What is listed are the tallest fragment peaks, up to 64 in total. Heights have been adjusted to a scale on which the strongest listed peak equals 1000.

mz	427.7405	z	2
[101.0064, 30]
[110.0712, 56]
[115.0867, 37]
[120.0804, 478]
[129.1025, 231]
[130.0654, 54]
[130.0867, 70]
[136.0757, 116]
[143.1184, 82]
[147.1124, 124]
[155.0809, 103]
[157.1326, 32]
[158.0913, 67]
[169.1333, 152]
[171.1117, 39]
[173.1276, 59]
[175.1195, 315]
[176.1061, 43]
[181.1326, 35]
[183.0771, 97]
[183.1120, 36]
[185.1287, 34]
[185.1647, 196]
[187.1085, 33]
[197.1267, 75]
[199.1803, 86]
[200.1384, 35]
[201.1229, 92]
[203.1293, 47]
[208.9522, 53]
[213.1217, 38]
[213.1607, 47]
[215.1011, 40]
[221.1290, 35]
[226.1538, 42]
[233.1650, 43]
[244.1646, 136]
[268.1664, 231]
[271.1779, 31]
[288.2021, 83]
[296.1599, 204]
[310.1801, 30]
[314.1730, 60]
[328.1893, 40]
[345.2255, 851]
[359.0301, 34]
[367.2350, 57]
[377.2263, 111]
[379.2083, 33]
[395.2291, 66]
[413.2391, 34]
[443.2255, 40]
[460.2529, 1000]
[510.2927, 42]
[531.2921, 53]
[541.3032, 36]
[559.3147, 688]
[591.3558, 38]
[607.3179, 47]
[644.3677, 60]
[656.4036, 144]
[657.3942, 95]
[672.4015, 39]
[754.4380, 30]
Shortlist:
- [Gln->pyro-Glu]-QAIVDGLR	secure
PTMs: cyclisation to pyroglutamate on the N-terminus; Monoisotopic mass: 853.4658 Da; Matched intensity: 60%; Cleavages seen: 6 of 7; Observed mass: 853.466 Da
Marked peaks:
[101.0064, 30] "?"
[110.0712, 56] "?"
[115.0867, 37] "?"
[120.0804, 478] "?"
[129.1025, 231] "?"
[130.0654, 54] "?"
[130.0867, 70] "?"
[136.0757, 116] "?"
[143.1184, 82] "internal-GL-CO"
[147.1124, 124] "?"
[155.0809, 103] "a2+"
[157.1326, 32] "internal-AI-CO"
[158.0913, 67] "y1-NH3+"
[169.1333, 152] "?"
[171.1117, 39] "internal-GL"
[173.1276, 59] "?"
[175.1195, 315] "y1+"
[176.1061, 43] "?"
[181.1326, 35] "?"
[183.0771, 97] "b2+"
[183.1120, 36] "?"
[185.1287, 34] "internal-AI"
[185.1647, 196] "internal-IV-CO"
[187.1085, 33] "internal-VD-CO"
[197.1267, 75] "?"
[199.1803, 86] "?"
[200.1384, 35] "?"
[201.1229, 92] "?"
[203.1293, 47] "?"
[208.9522, 53] "?"
[213.1217, 38] "?"
[213.1607, 47] "internal-IV"
[215.1011, 40] "internal-VD"
[221.1290, 35] "?"
[226.1538, 42] "?"
[233.1650, 43] "?"
[244.1646, 136] "?"
[268.1664, 231] "a3+"
[271.1779, 31] "y2-NH3+"
[288.2021, 83] "y2+"
[296.1599, 204] "b3+"
[310.1801, 30] "?"
[314.1730, 60] "?"
[328.1893, 40] "y6-NH3++"
[345.2255, 851] "y3+"
[359.0301, 34] "?"
[367.2350, 57] "a4+"
[377.2263, 111] "?"
[379.2083, 33] "?"
[395.2291, 66] "b4+"
[413.2391, 34] "?"
[443.2255, 40] "y4-NH3+"
[460.2529, 1000] "y4+"
[510.2927, 42] "?"
[531.2921, 53] "?"
[541.3032, 36] "y5-H2O+"
[559.3147, 688] "y5+"
[591.3558, 38] "?"
[607.3179, 47] "?"
[644.3677, 60] "?"
[656.4036, 144] "?"
[657.3942, 95] "?"
[672.4015, 39] "y6+"
[754.4380, 30] "?"

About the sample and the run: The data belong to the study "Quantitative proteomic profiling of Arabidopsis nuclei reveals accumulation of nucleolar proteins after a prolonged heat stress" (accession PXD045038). The biological source of the sample is Arabidopsis thaliana. The sample: strain: Col-0; material: seedling nuclei; time: 15-day-old seedlings; medium: MS medium with 1% sucrose; extract: nuclear protein extract. Proteins were proteolysed with trypsin. Mass spectrometer used: Q Exactive Plus.